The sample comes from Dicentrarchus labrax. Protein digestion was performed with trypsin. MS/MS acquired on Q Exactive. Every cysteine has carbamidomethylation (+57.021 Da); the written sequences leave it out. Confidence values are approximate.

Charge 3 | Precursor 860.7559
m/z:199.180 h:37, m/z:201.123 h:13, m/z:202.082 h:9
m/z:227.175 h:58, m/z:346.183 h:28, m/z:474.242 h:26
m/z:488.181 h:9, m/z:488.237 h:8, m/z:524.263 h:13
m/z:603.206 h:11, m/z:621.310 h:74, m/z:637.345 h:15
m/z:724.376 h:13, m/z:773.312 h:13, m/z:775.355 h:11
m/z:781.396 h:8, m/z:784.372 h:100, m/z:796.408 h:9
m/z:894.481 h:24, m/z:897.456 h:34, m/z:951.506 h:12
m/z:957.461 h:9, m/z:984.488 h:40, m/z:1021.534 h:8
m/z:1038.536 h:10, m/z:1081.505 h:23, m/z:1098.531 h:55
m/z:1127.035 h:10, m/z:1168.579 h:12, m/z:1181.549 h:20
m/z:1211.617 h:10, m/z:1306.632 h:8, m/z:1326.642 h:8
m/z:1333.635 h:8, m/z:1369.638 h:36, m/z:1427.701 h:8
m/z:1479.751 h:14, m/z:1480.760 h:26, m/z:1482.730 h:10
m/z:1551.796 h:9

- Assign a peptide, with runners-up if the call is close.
  VTWHLSGLGSESDINSLYFQGNR
Estimated probability: 0.99

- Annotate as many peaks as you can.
    784.372 y6
  621.310 y5
  1098.531 y9
  984.488 y8
  1369.638 b13
  897.456 y7
  346.183 y3
  474.242 y4
  894.481 b8
  1081.505 y9-NH3
  637.345 b5
  201.123 b2
  724.376 b6
  524.263 b4
  951.506 b9
  1038.536 b10
  1482.730 b14
  1211.617 y10
  202.082 int. NS
  1326.642 y11
  781.396 b7

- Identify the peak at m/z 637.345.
  The signal at m/z 637.345 is annotated b5: the first 5 residues (VTWHL), charge 1+.

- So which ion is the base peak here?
  That peak, m/z 784.372, is y6: the last 6 residues (YFQGNR), charge 1+.

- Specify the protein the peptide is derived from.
  Hephaestin (cp, A0A8C4EIT7), residues 628 to 650.